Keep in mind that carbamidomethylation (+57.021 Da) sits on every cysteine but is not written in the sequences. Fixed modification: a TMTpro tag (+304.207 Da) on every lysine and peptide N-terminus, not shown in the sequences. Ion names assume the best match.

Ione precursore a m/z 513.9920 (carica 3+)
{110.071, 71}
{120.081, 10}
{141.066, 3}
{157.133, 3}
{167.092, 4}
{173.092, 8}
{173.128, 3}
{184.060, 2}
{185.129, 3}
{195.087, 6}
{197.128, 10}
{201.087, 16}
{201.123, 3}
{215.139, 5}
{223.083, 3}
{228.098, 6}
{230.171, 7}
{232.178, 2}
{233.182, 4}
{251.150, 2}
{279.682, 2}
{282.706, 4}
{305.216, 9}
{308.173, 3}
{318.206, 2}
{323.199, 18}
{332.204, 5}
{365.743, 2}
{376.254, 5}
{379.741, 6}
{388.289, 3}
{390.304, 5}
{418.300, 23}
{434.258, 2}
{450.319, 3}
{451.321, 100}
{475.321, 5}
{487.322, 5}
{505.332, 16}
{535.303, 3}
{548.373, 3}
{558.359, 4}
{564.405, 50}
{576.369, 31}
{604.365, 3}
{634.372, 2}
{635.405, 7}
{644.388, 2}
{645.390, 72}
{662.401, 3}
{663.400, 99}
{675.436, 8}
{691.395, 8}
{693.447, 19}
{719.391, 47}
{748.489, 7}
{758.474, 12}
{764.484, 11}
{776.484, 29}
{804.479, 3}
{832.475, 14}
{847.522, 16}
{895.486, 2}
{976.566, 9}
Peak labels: int. LA-CO = 157.133, int. AE-CO = 173.092, int. SL-CO = 173.128, int. LA = 185.129, int. AE = 201.087, int. SL = 201.123, y2++ = 282.706, cleaved tag = 305.216, a1 = 390.304, b1 = 418.300, y1 = 451.321, b2-H2O = 487.322, b2 = 505.332, a3 = 548.373, b3-H2O = 558.359, y2 = 564.405, b3 = 576.369, a4 = 635.405, b4-H2O = 645.390, b4 = 663.400, y3-H2O = 675.436, y3 = 693.447, a5 = 748.489, b5-H2O = 758.474, y4 = 764.484, b5 = 776.484, b6 = 847.522, b7 = 976.566
What it could be:
1. ISASLAELK | 0.99
Mass error: +0.8 ppm
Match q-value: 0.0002
Protein match: Alpha-1,6-mannosylglycoprotein 6-beta-N-acetylglucosaminyltransferase A (MGAT5, Q09328)
Protein positions: 317-325
Species: Homo sapiens

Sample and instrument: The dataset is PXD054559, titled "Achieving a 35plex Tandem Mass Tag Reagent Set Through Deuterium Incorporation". Sample organism: Homo sapiens. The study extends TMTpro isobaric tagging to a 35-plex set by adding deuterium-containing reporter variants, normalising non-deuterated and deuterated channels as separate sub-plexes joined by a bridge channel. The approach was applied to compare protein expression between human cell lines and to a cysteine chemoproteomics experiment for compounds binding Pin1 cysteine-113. Experimental condition: material: cells. The protease here was trypsin. Fragmentation by HCD.